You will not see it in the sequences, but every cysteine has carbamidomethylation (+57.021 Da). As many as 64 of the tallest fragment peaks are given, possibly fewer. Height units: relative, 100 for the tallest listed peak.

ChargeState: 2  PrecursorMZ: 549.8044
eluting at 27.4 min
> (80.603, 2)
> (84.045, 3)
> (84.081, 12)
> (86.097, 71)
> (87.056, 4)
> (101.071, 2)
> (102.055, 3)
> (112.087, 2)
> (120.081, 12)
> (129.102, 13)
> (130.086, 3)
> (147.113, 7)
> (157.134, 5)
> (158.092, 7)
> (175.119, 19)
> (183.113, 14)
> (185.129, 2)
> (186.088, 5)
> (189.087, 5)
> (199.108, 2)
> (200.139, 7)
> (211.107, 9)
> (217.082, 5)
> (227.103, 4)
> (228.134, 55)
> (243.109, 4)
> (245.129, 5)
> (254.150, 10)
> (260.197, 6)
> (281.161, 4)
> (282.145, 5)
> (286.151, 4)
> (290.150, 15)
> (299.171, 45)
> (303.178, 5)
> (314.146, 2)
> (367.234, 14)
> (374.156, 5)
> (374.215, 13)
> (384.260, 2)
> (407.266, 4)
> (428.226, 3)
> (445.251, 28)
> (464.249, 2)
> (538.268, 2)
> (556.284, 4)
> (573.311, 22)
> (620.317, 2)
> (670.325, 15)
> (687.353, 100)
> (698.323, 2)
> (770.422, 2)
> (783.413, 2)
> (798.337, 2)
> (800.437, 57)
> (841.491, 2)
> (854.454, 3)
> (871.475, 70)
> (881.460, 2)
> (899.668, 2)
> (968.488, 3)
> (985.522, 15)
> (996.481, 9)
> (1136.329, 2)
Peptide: LNALNQAAQR, 0.99
Mods: none | Chemical formula: C45H79N17O15 | Calculated monoisotopic mass: 1097.5942 Da | Error: +0.1 ppm | Cleavages seen: 9 of 9 | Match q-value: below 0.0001 | From protein: Spectrin alpha chain (A0A5K4F8H0) | Neutral mass: 1097.594 Da | Residues whose order the peaks leave open: none
Fragment matches: y_1 at 175.119; y_2 at 303.178; y_3 at 374.215; y_4 at 445.251; y_5 at 573.311; y_6 at 687.353; y_7 at 800.437; y_8 at 871.475; y_9 at 985.522; b_2 at 228.134; b_3 at 299.171; y_1-NH3 at 158.092; y_2-NH3 at 286.151; y_4-NH3 at 428.226; y_5-NH3 at 556.284; y_6-NH3 at 670.325; y_7-NH3 at 783.413; y_8-NH3 at 854.454; y_9-NH3 at 968.488; b_2-NH3 at 211.107; b_3-H2O at 281.161; b_3-NH3 at 282.145; a_2 at 200.139; internal-AL-CO at 157.134; internal-AL at 185.129; internal-NA at 186.088; internal-NQ at 243.109; internal-NQA at 314.146; Imm-Q-NH3 at 84.045; Imm-L/I at 86.097; Imm-N at 87.056; Imm-Q at 101.071; Imm-R-NH3 at 112.087

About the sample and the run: The sample was prepared from Schistosoma mansoni. Experimental condition: material: esophageal fragment; time: adult, 45 days after mouse infection. Digestion was done with trypsin.